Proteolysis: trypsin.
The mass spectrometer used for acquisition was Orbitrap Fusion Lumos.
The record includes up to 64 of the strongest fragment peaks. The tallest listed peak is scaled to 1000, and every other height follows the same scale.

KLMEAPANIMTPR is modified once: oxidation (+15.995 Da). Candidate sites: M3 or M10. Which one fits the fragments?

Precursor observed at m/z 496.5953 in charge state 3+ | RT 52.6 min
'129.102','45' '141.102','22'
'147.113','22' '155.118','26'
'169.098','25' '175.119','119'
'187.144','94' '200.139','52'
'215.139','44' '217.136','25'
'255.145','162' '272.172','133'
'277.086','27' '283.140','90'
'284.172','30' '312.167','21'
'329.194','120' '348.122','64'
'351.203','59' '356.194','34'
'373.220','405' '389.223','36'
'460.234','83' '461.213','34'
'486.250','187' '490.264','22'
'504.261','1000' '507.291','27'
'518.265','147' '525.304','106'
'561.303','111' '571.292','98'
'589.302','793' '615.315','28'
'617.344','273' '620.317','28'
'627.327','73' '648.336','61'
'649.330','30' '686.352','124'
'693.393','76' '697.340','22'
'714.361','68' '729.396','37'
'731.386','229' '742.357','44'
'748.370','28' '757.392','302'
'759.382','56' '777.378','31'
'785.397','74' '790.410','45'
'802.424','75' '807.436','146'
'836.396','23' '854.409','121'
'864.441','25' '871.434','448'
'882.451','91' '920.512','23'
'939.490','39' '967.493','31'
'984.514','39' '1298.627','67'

A fit to y4 at 504.261, b5 at 589.302 and b8 at 871.434 is obtained with M3 and not with M10. The site of modification is M3; the peptide is KLM(ox)EAPANIMTPR.

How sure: near certain
Fragment assignments: 175.119 [y1 +R]; 272.172 [y2 +P]; 373.220 [y3 +T]; 504.261 [y4 +M]; 617.344 [y5 +I]; 731.386 [y6 +N]; 802.424 [y7 +A]; 389.223 [b3 +KLM(ox)]; 518.265 [b4 +E]; 589.302 [b5 +A]; 686.352 [b6 +P]; 757.392 [b7 +A]; 871.434 [b8 +N]; 984.514 [b9 +I]; 255.145 [y2-NH3]; 356.194 [y3-NH3]; 486.250 [y4-H2O]; 714.361 [y6-NH3]; 785.397 [y7-NH3]; 882.451 [y8-NH3]; 525.304 [b5-CH4SO]; 571.292 [b5-H2O]; 693.393 [b7-CH4SO]; 807.436 [b8-CH4SO]; 854.409 [b8-NH3]; 967.493 [b9-NH3]; 561.303 [a5]; 729.396 [a7]; 141.102 [internal-AP-CO]; 169.098 [internal-AP]; 277.086 [internal-M(ox)E]; 283.140 [internal-PAN]; 348.122 [internal-M(ox)EA]